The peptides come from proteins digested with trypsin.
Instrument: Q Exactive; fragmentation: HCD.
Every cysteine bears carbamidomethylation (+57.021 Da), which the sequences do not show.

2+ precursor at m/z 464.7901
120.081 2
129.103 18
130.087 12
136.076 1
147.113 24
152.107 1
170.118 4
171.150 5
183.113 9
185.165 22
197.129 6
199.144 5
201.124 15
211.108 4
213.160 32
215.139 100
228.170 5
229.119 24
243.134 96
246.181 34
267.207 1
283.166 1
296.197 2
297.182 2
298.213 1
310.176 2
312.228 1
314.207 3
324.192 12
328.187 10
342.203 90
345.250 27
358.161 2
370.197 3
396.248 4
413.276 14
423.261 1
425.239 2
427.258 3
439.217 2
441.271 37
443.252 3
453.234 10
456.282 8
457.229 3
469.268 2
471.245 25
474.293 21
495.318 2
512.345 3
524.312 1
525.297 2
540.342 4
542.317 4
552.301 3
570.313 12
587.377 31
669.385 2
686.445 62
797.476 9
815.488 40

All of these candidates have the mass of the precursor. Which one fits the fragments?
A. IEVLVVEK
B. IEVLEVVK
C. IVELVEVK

IEVLEVVK, choice B. The matched b and y ions number 7 for A, 9 for B and 7 for C.

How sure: 99%
Peaks accounted for:
129.103 y1-H2O
130.087 y1-NH3
147.113 y1
171.150 internal VV-CO
185.165 internal VL-CO
199.144 internal VV
201.124 internal EV-CO
211.108 internal EV-H2O
213.160 internal VL
215.139 a2
228.170 y2-H2O
229.119 internal EV
243.134 b2
246.181 y2
310.176 internal EVV-H2O
314.207 a3
324.192 b3-H2O
328.187 internal EVV
342.203 b3
345.250 y3
441.271 internal VLEV
456.282 y4-H2O
471.245 internal EVLE
474.293 y4
587.377 y5
686.445 y6
797.476 y7-H2O
815.488 y7